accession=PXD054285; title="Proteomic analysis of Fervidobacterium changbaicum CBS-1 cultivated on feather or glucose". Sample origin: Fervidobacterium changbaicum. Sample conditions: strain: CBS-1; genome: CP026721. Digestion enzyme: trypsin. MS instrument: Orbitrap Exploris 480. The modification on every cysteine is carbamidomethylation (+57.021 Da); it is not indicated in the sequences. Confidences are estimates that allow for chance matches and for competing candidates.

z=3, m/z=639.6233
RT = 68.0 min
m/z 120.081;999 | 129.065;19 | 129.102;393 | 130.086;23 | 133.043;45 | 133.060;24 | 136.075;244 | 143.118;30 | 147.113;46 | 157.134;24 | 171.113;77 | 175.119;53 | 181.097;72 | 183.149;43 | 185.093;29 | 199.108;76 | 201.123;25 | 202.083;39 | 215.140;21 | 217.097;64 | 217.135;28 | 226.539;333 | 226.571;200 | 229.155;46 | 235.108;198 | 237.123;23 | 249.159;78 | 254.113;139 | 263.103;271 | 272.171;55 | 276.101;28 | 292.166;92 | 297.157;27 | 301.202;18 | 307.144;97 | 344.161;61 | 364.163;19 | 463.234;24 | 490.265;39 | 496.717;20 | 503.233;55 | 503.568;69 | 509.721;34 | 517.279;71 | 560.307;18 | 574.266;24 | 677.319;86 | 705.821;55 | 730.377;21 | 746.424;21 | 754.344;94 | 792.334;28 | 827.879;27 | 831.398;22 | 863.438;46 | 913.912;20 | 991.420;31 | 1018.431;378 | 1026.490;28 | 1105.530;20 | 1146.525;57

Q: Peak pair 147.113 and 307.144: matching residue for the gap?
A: The gap amounts to 160.031; the matching residue is cysteine (C) with carbamidomethylation at residue mass 160.031.

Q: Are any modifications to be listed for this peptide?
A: No, nothing to report.

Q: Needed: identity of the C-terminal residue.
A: It is lysine (K).

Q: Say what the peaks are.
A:
  147.113 y1 +K
  307.144 y2 +C
  517.279 y4 +PL
  677.319 y5 +C
  792.334 y6 +D
  1018.431 y8 +PE
  509.721 y8^2
  1146.525 y9 +K
  705.821 y11^2 +TY
  754.344 y12^2 +P
  503.233 y12^3
  827.879 y13^2 +F
  263.103 b2 +FD
  129.102 y1-18
  130.086 y1-17
  235.108 a2
  171.113 int. PT-28
  181.097 int. PT-18
  199.108 int. PT
  292.166 int. YK
  490.265 int. PTYK
  120.081 imm F
  133.043 imm C(cam)
  136.075 imm Y
  503.568 y12^3 iso1

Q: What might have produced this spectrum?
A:
  FDFPTYKPEDCPLCK (very strong, 99%)